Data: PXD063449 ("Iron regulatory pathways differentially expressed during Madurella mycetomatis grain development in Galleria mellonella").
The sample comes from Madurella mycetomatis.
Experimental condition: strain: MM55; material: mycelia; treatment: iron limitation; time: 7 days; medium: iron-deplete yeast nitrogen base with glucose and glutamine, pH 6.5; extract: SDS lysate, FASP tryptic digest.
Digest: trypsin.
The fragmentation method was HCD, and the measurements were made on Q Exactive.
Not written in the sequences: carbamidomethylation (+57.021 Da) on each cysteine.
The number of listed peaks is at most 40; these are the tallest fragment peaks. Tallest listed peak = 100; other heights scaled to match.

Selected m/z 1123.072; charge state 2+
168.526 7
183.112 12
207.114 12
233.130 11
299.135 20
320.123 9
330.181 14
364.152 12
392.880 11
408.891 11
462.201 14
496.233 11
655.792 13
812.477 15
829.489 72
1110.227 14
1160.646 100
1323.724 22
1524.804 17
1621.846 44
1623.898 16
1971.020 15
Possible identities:
- LSFEFPSNYPYAPPTVLFR (probable)
Chemical formula: C110H153N23O28
Share of listed intensity explained: 73%
Backbone bonds with an ion: 5 of 18
Protein: Ubiquitin-conjugating enzyme E2 2 (MMYC01_200234, A0A175WIK7)
Precursor neutral mass: 2244.129 Da
Assignments: 1160.65 = y10, 829.49 = y7, 1621.85 = y14, 1323.72 = y11, 299.14 = int(PSN), 1524.80 = y13, 812.48 = y7-NH3, 330.18 = b3-H2O, 462.20 = int(PSNY), 183.11 = b2-H2O, 364.15 = int(SFE)